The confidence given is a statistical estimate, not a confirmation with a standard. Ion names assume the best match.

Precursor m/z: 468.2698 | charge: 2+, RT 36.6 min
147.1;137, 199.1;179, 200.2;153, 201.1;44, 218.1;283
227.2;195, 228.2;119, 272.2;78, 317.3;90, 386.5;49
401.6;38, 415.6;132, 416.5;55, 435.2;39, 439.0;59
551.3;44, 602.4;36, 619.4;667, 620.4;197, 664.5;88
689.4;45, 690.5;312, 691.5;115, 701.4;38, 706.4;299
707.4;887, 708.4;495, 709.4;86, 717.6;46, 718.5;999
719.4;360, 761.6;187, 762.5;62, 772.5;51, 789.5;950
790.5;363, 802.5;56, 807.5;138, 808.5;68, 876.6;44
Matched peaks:
147.1  y_1 +K
218.1  y_2 +A
317.3  y_3 +V
551.3  y_5 +SF
664.5  y_6 +I
272.2  b_2 +RD
619.4  b_5 +ISF
718.5  b_6 +V
789.5  b_7 +A
602.4  b_5-NH3
701.4  b_6-NH3
772.5  b_7-NH3
620.4  b_5 isotope
719.4  b_6 isotope
790.5  b_7 isotope
Possible identities:
1. RDISFVAK (prob. 99%)
PTMs: none; Elemental formula: C42H70N12O12; Calculated monoisotopic mass: 934.5236 Da; Mass error: +1.5 ppm; Protein: Uncharacterized protein (mhp385, Q600R9); Residues: 592-599; Organism: Mesomycoplasma hyopneumoniae; Neutral mass: 934.525 Da; Order taken from the database: R1-D2, S4-F5

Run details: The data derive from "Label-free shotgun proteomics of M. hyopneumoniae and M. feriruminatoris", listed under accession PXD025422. Organisms in this study: Mesomycoplasma hyopneumoniae 232 and Mycoplasma feriruminatoris. Experimental condition: strain: 232; material: cells; medium: Hayflick medium without glucose with 0.5% sodium pyruvate; time: 48 h growth. Protein cleavage by trypsin. Recorded with CID fragmentation (instrument: LTQ Orbitrap Velos). Fragment tolerance: 0.5 m/z.